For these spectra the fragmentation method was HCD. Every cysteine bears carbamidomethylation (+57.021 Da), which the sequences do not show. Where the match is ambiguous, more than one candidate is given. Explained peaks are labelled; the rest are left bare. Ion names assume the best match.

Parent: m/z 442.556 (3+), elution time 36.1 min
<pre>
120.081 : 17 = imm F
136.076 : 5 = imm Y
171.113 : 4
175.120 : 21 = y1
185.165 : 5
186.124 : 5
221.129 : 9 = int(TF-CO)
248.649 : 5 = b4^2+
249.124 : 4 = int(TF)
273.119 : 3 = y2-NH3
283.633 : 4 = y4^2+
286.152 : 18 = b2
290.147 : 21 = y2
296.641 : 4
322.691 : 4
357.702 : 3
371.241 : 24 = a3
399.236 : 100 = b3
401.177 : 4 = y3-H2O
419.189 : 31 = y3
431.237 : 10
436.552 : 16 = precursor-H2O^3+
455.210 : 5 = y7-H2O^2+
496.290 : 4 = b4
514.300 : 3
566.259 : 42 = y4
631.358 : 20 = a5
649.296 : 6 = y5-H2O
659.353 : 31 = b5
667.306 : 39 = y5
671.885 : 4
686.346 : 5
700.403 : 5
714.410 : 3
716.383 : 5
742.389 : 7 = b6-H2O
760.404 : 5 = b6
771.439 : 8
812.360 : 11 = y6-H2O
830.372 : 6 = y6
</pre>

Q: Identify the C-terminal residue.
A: R, that is, arginine.

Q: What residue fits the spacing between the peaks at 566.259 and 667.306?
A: A gap of 101.047 fits threonine (T), residue mass 101.048.

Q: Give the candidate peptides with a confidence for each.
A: REIPYTFEDR
Assignment confidence: 99%